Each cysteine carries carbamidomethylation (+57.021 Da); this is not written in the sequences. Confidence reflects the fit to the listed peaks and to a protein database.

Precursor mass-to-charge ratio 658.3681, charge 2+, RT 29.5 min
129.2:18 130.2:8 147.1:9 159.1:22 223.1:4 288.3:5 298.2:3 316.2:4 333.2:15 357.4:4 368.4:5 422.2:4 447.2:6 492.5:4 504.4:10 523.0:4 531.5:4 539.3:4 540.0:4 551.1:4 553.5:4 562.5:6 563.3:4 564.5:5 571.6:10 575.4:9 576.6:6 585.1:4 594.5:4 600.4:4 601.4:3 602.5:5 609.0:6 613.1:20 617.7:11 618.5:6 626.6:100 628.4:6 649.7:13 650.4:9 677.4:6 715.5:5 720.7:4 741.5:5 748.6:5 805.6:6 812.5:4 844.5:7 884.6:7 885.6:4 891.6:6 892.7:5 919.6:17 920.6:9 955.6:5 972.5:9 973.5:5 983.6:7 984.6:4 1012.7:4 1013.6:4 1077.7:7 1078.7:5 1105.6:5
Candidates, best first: {"M(ox)RKPVIAGNWK": 0.99}
Mods: oxidation on M1
Calculated monoisotopic mass: 1314.7231 Da
Mass error: -1.1 ppm
Intensity explained: 31%
Ion assignments: [(147.1, "y1"), (333.2, "y2"), (447.2, "y3"), (504.4, "y4"), (575.4, "y5"), (288.3, "y5 2+"), (884.6, "y8"), (1012.7, "y9"), (628.4, "b5"), (741.5, "b6"), (812.5, "b7"), (983.6, "b9"), (129.2, "y1-H2O"), (316.2, "y2-NH3"), (600.4, "a5"), (955.6, "a9"), (649.7, "precursor-H2O 2+"), (159.1, "imm(W)"), (885.6, "y8 iso1"), (984.6, "b9 iso1")]

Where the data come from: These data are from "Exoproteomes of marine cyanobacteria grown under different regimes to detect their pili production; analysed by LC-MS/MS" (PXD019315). Biological source: Synechococcus sp. Conditions of this sample: strain: WH7803; genotype: wild type; medium: ASW medium. Enzymatic digestion was performed using trypsin. Spectra from Orbitrap Fusion, fragmentation method HCD. Fragment m/z values are accurate only to about 0.5.